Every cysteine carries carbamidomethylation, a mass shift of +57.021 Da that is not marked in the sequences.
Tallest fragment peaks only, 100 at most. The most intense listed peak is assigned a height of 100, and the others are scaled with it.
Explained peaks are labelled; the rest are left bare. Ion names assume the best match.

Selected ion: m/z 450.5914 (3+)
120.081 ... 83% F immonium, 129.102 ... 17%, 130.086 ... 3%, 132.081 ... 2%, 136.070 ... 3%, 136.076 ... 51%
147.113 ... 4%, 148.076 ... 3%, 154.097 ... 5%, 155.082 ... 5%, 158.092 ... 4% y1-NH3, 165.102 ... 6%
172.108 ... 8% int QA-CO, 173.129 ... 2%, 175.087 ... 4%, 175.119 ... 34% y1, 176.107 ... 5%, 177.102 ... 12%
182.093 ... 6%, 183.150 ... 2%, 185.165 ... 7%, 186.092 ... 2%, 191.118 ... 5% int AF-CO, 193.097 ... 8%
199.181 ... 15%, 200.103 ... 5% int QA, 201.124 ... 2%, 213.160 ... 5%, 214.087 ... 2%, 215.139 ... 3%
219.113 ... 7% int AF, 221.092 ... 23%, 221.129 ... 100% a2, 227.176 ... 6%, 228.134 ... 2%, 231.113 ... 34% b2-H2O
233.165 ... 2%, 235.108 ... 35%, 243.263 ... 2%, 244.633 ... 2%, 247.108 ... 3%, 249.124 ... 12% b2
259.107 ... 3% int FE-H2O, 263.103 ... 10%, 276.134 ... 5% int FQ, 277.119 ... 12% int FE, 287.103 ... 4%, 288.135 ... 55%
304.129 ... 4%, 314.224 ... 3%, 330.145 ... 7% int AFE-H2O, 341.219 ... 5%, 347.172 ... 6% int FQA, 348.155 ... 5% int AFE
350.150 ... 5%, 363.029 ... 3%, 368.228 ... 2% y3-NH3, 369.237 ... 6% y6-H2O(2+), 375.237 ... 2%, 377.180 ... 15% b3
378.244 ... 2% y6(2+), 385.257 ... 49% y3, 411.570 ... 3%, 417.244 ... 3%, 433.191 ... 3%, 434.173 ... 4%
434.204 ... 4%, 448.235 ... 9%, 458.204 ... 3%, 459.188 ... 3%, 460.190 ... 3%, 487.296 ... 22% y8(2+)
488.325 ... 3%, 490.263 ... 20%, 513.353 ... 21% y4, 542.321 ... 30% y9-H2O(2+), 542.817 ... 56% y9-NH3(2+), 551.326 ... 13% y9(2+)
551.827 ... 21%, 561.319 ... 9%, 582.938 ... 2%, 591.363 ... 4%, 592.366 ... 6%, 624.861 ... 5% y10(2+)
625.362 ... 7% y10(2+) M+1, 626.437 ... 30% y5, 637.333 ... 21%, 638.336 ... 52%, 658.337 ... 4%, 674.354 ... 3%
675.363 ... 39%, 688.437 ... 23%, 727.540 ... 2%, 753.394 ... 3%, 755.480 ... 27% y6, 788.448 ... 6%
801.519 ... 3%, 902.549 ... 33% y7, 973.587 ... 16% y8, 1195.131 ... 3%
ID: TFQAFELKPLR
Confidence: very strong
Modified residues: none
Theoretical neutral mass: 1348.7503 Da
Bonds covered: 9 of 10
Neutral mass: 1348.752 Da
Residues the ladder does not order: P9-L10

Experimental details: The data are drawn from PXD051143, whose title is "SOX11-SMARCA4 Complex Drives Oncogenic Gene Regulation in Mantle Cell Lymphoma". Sample origin: Homo sapiens. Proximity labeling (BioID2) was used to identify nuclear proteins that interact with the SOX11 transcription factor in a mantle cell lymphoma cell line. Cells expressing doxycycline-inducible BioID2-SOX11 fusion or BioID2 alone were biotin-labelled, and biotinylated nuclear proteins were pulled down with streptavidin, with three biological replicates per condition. Sample conditions: strain: JVM2; material: nuclear protein extract; genotype: BioID2 only (control); treatment: doxycycline 0.1 ug/mL and biotin 50 uM; time: 24 h; extract: streptavidin pull-down of biotinylated proteins. Protease: trypsin. How were the spectra acquired? On Orbitrap Fusion Lumos, using HCD.